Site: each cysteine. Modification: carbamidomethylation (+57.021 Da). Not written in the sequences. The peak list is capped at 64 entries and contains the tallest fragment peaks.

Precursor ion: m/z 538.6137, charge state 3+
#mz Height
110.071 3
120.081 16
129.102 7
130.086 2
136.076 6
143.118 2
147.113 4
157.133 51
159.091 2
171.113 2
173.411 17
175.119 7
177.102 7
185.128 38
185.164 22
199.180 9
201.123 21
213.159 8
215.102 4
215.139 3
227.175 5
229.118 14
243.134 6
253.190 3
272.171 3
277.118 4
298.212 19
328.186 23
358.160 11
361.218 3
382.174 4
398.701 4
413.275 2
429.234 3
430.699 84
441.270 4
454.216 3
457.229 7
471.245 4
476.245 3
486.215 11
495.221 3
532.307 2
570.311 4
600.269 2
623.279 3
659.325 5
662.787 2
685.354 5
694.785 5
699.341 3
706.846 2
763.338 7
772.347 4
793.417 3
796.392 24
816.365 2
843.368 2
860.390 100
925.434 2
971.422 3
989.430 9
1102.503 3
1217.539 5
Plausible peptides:
#1 AILVDLEPGT(-18.01)M(+15.99)DSVR - strong
Modifications: dehydration on T10 and oxidation on M11; Elemental formula: C69H116N18O24S; Precursor neutral mass: 1612.819 Da; Stretches of unproven order: A1-I2, D5-L6, G9-T10, S13-V14
Marked peaks: [(157.133, "a2"), (175.119, "y1"), (185.128, "b2"), (185.164, "int. LV-CO"), (199.180, "int. IL-CO"), (201.123, "int. DL-CO"), (213.159, "int. LV"), (215.102, "int. VD"), (215.139, "int. LE-CO"), (227.175, "int. IL"), (229.118, "int. DL"), (243.134, "int. LE"), (298.212, "b3"), (328.186, "int. LVD"), (358.160, "int. DLE"), (361.218, "y3"), (382.174, "y7++"), (398.701, "y8-CH4SO++"), (430.699, "y8++"), (441.270, "int. ILVD"), (457.229, "int. VDLE"), (476.245, "y4"), (486.215, "y9-H2O++"), (495.221, "y9++"), (600.269, "y11-H2O++"), (623.279, "y5"), (699.341, "y7-CH4SO"), (763.338, "y7"), (796.392, "y8-CH4SO"), (843.368, "y8-NH3"), (860.390, "y8"), (925.434, "y9-CH4SO"), (971.422, "y9-H2O"), (989.430, "y9"), (1217.539, "y11")]

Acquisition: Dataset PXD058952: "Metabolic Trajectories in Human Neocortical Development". This sample is of Homo sapiens origin. Digested with trypsin. These are HCD spectra acquired on Orbitrap Fusion.